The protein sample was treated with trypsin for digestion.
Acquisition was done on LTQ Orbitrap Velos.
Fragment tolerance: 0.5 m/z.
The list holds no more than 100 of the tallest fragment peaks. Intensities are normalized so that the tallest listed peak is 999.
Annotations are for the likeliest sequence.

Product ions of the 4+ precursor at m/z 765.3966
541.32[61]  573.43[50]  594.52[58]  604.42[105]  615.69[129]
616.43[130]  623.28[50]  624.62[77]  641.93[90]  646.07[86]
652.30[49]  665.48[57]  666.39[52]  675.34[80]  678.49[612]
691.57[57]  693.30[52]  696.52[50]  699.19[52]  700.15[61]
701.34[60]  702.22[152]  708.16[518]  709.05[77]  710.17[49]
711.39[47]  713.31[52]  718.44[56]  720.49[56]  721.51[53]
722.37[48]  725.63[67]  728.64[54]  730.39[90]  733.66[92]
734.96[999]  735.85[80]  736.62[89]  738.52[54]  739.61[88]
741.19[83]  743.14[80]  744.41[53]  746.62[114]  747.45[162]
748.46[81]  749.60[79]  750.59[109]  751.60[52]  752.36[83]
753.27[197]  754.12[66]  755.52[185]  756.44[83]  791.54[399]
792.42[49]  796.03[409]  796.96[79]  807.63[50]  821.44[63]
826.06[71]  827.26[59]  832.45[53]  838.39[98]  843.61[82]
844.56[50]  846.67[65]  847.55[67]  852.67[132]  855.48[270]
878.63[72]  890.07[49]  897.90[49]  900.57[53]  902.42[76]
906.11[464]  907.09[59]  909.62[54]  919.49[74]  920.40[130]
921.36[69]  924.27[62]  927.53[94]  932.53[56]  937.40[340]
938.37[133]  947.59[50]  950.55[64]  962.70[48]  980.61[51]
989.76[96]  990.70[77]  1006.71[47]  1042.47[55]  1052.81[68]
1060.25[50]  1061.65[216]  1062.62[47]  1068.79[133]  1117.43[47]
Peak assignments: 623.28 is b5, 678.49 is y12++, 708.16 is y19+++, 730.39 is b13-H2O++, 734.96 is y13++, 739.61 is b13++, 791.54 is y14++, 796.03 is b14++, 838.39 is b7, 843.61 is b15-H2O++, 852.67 is b15++, 855.48 is y15++, 906.11 is y16++, 920.40 is b8-NH3, 921.36 is b8-NH3 iso1, 937.40 is b8, 938.37 is b8 iso1, 1061.65 is y19++
Interpretation: FINTM(+15.99)SQVPTITQLLPLPASEDDDLKR
Probability correct: 0.99
PTMs: oxidation on M5
Elemental formula: C134H220N34O45S
Calculated monoisotopic mass: 3057.5693 Da
Precursor mass error: -3.9 ppm
Bond coverage: 8 of 26
Precursor neutral mass: 3057.557 Da
Stretches of unproven order: F1-M5, S6-Q7, P9-I11, P16-R27